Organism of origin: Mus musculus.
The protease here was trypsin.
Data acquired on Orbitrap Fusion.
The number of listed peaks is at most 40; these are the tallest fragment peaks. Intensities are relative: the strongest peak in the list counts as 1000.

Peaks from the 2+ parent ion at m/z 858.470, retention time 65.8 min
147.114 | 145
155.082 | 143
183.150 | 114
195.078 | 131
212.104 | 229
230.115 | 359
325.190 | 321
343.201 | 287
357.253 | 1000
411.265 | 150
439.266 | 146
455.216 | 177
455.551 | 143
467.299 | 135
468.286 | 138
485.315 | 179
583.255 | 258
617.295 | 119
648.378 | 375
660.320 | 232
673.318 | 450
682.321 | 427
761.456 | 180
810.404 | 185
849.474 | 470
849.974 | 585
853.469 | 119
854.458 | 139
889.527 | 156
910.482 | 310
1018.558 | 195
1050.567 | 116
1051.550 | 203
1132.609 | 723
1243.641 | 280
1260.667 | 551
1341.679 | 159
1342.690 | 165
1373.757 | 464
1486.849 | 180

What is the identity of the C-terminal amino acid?
That is lysine (K).

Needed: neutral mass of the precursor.
1714.925 Da, which is the difference m/z − 1.00728 multiplied by 2.

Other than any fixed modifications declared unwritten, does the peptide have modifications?
No modifications to list.

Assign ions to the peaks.
147.11	y1
357.25	y3
485.32	y4
648.38	y5
761.46	y6
889.53	y7
1018.56	y8
1132.61	y9
1260.67	y10
1373.76	y11
1486.85	y12
230.12	b2
343.20	b3
467.30	y4-H2O
468.29	y4-NH3
1243.64	y10-NH3
212.10	b2-H2O
325.19	b3-H2O
439.27	b4-NH3
810.40	b7-NH3
1050.57	b9-H2O
1051.55	b9-NH3
1341.68	b11-H2O
1342.69	b11-NH3
849.47	parent-H2O++
849.97	parent-NH3++

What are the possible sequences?
1) QTLLQNEQLYQPLK (confidence 99%)

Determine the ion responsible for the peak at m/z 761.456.
The peak at m/z 761.456 comes from y6, that is, the last 6 residues (LYQPLK), charge 1+.

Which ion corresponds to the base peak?
m/z 357.253 is labelled y3, which refers to the last 3 residues (PLK), charge 1+.

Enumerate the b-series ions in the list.
b2 and b3.